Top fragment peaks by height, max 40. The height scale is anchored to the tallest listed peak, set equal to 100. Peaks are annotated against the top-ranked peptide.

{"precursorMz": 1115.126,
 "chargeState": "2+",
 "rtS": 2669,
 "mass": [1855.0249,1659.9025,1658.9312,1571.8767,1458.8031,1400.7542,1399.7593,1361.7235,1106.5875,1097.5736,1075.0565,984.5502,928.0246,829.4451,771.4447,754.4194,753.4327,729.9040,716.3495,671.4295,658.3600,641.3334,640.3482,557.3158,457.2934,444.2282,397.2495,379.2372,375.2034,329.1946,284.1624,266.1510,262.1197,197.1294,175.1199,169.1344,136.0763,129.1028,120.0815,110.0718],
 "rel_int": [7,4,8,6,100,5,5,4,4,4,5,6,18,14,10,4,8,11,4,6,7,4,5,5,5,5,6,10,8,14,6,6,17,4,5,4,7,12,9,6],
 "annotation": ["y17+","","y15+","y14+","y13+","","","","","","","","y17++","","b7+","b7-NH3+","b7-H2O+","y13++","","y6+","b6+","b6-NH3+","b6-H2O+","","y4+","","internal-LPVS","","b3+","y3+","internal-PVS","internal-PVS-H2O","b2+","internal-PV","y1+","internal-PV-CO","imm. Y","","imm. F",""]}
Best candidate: FNLPVSIPGYLEEVTLKPGR
Match confidence: 0.99
Formula: C104H165N25O29
Calculated monoisotopic mass: 2228.2205 Da
Backbone bonds with an ion: 9 of 19
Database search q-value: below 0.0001
Species: Nitratidesulfovibrio vulgaris
Observed mass: 2228.237 Da
Residues whose order the peaks leave open: F1-N2, P4-V5, P8-V14, T15-L16, P18-G19

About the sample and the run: The study covers Nitratidesulfovibrio vulgaris str. Hildenborough and Methanococcus maripaludis S2. The study examines how membrane proteins change when the methanogenic archaeon Methanococcus maripaludis grows in syntrophic coculture with the bacterium Desulfovibrio vulgaris. Monocultures of each partner and cocultures were grown anaerobically in CCMA medium to stationary phase, in 5 biological replicates each, and analysed by label-free proteomics. Sample details: material: whole cells; medium: CCMA medium, anaerobic, 37 °C; time: stationary phase. Digestion enzyme: trypsin. MS2 spectra: HCD, acquired on Orbitrap Exploris 480.